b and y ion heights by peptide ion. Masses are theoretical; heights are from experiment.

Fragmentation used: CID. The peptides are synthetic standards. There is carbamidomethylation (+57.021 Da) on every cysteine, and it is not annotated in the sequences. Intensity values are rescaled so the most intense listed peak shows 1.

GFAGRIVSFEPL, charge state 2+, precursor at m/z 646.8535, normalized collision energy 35
[
229.155;0.430 y2
358.197;0.110 y3
489.257;0.020 b5
505.266;0.020 y4
532.780;0.060 b10^2+
544.809;0.040 y10^2+
581.306;0.130 b11^2+
592.298;0.240 y5
602.341;0.070 b6
618.343;0.060 y11^2+
691.366;0.040 y6
701.409;0.440 b7
788.441;0.070 b8
804.450;0.010 y7
935.510;0.440 b9
1017.573;0.030 y9
1064.552;1.000 b10
1088.610;0.010 y10
]

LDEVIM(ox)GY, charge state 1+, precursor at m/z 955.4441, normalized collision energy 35
[
358.161;0.420 b3
386.138;0.600 y3
457.229;0.530 b4
499.222;0.010 y4
570.313;0.790 b5
598.291;0.020 y5
717.349;1.000 b6
774.370;0.670 b7
842.360;0.070 y7
]

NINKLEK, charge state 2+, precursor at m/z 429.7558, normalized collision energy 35
[
147.113;0.110 y1
228.134;0.160 b2
276.155;0.060 y2
316.192;0.020 y5^2+
342.177;0.050 b3
356.703;0.020 b6^2+
372.734;0.220 y6^2+
389.239;0.110 y3
470.272;0.020 b4
517.334;0.080 y4
583.356;0.050 b5
631.377;1.000 y5
712.399;0.240 b6
744.461;0.040 y6
]

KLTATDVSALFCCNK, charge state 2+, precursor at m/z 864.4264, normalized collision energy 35
[
261.156;0.087 y2
343.234;0.022 b3
414.271;0.087 b4
421.186;0.109 y3
444.245;0.022 b9^2+
500.223;0.043 y8^2+
515.319;0.087 b5
574.322;0.043 b11^2+
581.217;0.348 y4
630.346;0.261 b6
654.337;0.043 b12^2+
657.794;0.065 y11^2+
693.313;0.065 y12^2+
728.285;0.630 y5
729.414;0.435 b7
734.352;0.087 b13^2+
743.837;0.065 y13^2+
791.374;0.174 b14^2+
800.379;0.239 y14^2+
816.446;0.174 b8
841.370;0.674 y6
887.483;0.152 b9
912.407;0.261 y7
999.439;1.000 y8
1000.567;0.478 b10
1098.507;0.696 y9
1147.636;0.413 b11
1213.534;0.413 y10
1307.666;0.130 b12
1314.582;0.391 y11
1385.619;0.239 y12
1467.697;0.065 b13
1486.667;0.413 y13
1581.740;0.087 b14
1599.750;0.217 y14
]

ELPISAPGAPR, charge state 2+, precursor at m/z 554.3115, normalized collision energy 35
[
243.134;0.020 b2
272.172;0.060 y2
433.248;1.000 y9^2+
453.271;0.020 b4
497.283;0.330 y5
540.303;0.030 b5
568.320;0.060 y6
611.340;0.050 b6
655.352;0.100 y7
836.451;0.020 b9
865.489;0.090 y9
]

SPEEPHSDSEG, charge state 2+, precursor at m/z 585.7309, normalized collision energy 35
[
185.092;0.070 b2
292.114;0.020 y3
314.135;0.100 b3
364.646;0.030 y7^2+
407.141;0.050 y4
440.178;0.080 b8^2+
443.177;0.270 b4
483.694;0.100 b9^2+
494.173;0.060 y5
540.230;0.060 b5
542.215;0.480 y10^2+
548.215;1.000 b10^2+
631.232;0.020 y6
677.289;0.160 b6
728.285;0.640 y7
764.321;0.100 b7
857.327;0.190 y8
879.348;0.130 b8
966.380;0.050 b9
986.370;0.260 y9
]

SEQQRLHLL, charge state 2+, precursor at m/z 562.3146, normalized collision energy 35
[
217.082;0.025 b2
245.186;0.062 y2
371.696;0.025 b6^2+
382.245;0.088 y3
440.225;0.725 b7^2+
454.277;0.175 y7^2+
473.199;0.188 b4
495.329;0.062 y4
496.767;1.000 b8^2+
518.799;0.050 y8^2+
629.300;0.050 b5
651.430;0.038 y5
742.384;0.213 b6
779.489;0.050 y6
879.443;0.188 b7
907.547;0.038 y7
]

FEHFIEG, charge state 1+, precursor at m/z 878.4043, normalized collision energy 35
[
414.177;0.180 b3
561.246;0.430 b4
602.293;0.230 y5
674.330;1.000 b5
803.372;0.900 b6
]

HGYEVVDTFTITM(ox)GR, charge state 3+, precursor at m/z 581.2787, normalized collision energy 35
[
232.140;0.182 y2
297.157;0.039 y5^2+
343.169;0.052 b6^2+
347.681;0.143 y6^2+
379.176;0.299 y3
400.682;0.026 b7^2+
421.215;0.104 y7^2+
451.206;0.156 b8^2+
471.739;0.039 y8^2+
480.223;1.000 y4
487.194;0.039 b4
524.740;0.247 b9^2+
529.253;0.065 y9^2+
575.264;0.299 b10^2+
586.262;0.104 b5
593.308;0.377 y5
628.321;0.013 y11^2+
631.806;0.156 b11^2+
682.330;0.455 b12^2+
685.330;0.182 b6
694.355;0.662 y6
755.848;0.195 b13^2+
784.359;0.052 b14^2+
800.357;0.169 b7
802.885;0.026 y14^2+
841.424;0.091 y7
901.405;0.182 b8
1048.473;0.104 b9
1057.498;0.013 y9
1149.521;0.039 b10
1262.605;0.026 b11
]

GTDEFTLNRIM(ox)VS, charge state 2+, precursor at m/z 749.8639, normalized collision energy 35
[
352.154;0.180 y3
403.146;0.040 b4
465.238;0.090 y4
475.260;0.010 y8^2+
517.749;0.010 b9^2+
550.214;0.050 b5
574.291;0.030 b10^2+
613.316;0.030 y10^2+
621.339;0.160 y5
647.808;0.550 b11^2+
651.262;0.050 b6
670.829;0.050 y11^2+
697.343;1.000 b12^2+
721.353;0.100 y12^2+
735.382;0.210 y6
764.346;0.040 b7
848.466;0.120 y7
878.389;0.040 b8
949.514;0.190 y8
1034.490;0.250 b9
1096.582;0.070 y9
1147.574;0.680 b10
1294.610;0.160 b11
]

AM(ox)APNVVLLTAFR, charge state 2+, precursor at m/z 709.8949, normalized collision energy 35
[
219.080;0.118 b2
290.117;0.196 b3
322.187;0.078 y2
393.224;0.196 y3
494.272;0.471 y4
501.213;0.039 b5
565.340;0.235 y10^2+
600.281;0.627 b6
607.356;0.294 y5
674.376;0.118 y12^2+
699.349;0.196 b7
720.440;0.431 y6
812.433;0.157 b8
819.509;0.451 y7
918.577;0.078 y8
925.518;0.274 b9
1026.565;0.137 b10
1032.620;0.039 y9
1097.602;0.059 b11
1129.673;1.000 y10
1200.710;0.451 y11
1244.671;0.039 b12
]

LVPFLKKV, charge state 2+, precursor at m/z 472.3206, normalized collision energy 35
[
213.160;0.100 b2
246.181;0.020 y2
366.244;1.000 y6^2+
413.781;0.100 b7^2+
415.779;0.020 y7^2+
487.360;0.010 y4
731.481;0.410 y6
826.555;0.040 b7
]